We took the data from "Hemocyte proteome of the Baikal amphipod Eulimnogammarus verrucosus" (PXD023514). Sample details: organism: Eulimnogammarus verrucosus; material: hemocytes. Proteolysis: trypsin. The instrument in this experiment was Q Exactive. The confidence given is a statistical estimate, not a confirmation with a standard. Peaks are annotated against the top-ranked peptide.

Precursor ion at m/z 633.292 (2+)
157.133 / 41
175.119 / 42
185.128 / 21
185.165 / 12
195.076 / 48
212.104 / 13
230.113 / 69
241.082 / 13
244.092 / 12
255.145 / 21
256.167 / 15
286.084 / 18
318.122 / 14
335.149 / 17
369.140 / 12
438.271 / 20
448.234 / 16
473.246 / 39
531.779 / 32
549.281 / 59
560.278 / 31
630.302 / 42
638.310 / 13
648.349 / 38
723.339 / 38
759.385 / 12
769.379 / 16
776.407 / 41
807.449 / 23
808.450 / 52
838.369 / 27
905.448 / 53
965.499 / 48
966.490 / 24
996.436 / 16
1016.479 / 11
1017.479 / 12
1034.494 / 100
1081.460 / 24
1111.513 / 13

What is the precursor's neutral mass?
By the relation M = (m/z − 1.00728) × 2, M is 1264.569 Da.

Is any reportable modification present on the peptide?
No modifications to list.

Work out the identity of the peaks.
m/z 175.119: y1
m/z 473.246: y4
m/z 560.278: y5
m/z 723.339: y6
m/z 838.369: y7
m/z 1081.460: y9
m/z 185.128: b2
m/z 157.133: a2

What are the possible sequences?
ALDQDYSPSNR
How sure: 99%

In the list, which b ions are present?
b2.

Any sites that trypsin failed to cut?
The peptide contains none.

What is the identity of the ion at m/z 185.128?
At m/z 185.128 the ion is b2, which denotes the first 2 residues (AL), charge 1+.